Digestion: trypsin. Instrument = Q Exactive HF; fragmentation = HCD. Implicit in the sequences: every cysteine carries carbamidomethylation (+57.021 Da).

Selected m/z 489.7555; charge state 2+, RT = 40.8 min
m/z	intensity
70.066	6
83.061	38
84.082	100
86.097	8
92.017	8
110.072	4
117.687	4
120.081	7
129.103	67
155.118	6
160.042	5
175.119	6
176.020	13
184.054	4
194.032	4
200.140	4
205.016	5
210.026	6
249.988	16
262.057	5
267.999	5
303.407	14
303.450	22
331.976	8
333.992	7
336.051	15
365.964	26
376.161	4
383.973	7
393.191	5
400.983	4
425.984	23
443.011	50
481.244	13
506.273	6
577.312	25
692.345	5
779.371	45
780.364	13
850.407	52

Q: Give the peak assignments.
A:
y1: 175.119
y3: 393.191
y4: 506.273
y5: 577.312
y6: 692.345
y7: 779.371
y8: 850.407
b2: 200.140
y3-17: 376.161
precursor-17^2+: 481.244
K-17 immonium: 84.082
L/I immonium: 86.097

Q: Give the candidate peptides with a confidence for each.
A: KASDALSMR
P(correct): 99%

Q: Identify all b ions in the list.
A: b2.

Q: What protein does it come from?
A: Uncharacterized protein, isoform A (Dvir\GJ18881, B4M1B9), residues 1280 to 1288.